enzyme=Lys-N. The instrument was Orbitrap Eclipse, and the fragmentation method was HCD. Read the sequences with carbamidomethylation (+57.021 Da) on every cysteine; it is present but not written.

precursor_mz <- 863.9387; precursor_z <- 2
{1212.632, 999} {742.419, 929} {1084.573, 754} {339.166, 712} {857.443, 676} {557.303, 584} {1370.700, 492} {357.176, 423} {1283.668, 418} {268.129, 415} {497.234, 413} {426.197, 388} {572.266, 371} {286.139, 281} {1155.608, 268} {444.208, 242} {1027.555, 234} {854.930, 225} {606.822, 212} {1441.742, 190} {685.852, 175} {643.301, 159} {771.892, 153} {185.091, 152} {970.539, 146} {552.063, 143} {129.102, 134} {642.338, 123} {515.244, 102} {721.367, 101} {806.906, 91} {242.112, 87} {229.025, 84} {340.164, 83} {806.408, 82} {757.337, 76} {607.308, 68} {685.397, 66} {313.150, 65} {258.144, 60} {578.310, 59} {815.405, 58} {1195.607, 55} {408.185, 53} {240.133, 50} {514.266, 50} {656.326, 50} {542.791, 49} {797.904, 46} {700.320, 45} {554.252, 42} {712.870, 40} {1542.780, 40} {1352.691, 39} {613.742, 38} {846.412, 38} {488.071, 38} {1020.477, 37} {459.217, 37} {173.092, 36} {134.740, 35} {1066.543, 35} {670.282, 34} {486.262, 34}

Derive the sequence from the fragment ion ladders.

Precursor m/z 863.9387, charge 2+, neutral mass 1725.863 Da.

y ladder, read from the C-terminal end, beginning with water plus a proton (19.018):
y ion 557.303: +538.285 = a gap, not read here
y ion 685.397: +128.094 = K
y ion 742.419: +57.022 = G
y ion 857.443: +115.024 = D
y ion 970.539: +113.096 = L/I
y ion 1027.555: +57.016 = G
y ion 1084.573: +57.018 = G
y ion 1155.608: +71.035 = A
y ion 1212.632: +57.024 = G
y ion 1283.668: +71.036 = A
y ion 1370.700: +87.032 = S
y ion 1441.742: +71.042 = A
y ion 1542.780: +101.038 = T
From the final y ion to the whole peptide (MH+): 184.09 = a gap that could be P + S

The b ions, taken from the N-terminus, build up from a proton (1.007):
b2 185.091: +184.084 = a gap that could be P + S
b3 286.139: +101.048 = T
b4 357.176: +71.037 = A
b5 444.208: +87.032 = S
b6 515.244: +71.036 = A
b7 572.266: +57.022 = G
b8 643.301: +71.035 = A
b9 700.320: +57.019 = G
b10 757.337: +57.017 = G

Sequence with mass gaps: [184.084 Da]TASAGAGGLDGK[538.285 Da]. L = Leu or Ile.

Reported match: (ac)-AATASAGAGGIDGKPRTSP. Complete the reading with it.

(ac)-AA weighs 184.085, for the gap of 184.084.
PRTSP weighs 538.286, for the gap of 538.285.
Whole peptide: calculated 1725.865 Da, measured 1725.863.

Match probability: 99%
Peak assignments:
557.303  y5
685.397  y6
742.419  y7
857.443  y8
970.539  y9
1027.555  y10
1084.573  y11
542.791  y11++
1155.608  y12
578.310  y12++
1212.632  y13
606.822  y13++
1283.668  y14
642.338  y14++
1370.700  y15
685.852  y15++
1441.742  y16
721.367  y16++
1542.780  y17
771.892  y17++
185.091  b2
286.139  b3
357.176  b4
444.208  b5
515.244  b6
572.266  b7
643.301  b8
700.320  b9
757.337  b10
806.408  b18++
1195.607  y13-NH3
1352.691  y15-H2O
268.129  b3-H2O
339.166  b4-H2O
426.197  b5-H2O
497.234  b6-H2O
554.252  b7-H2O
258.144  a3
854.930  prec-H2O++
173.092  internal-AT
806.906  b18++ isotope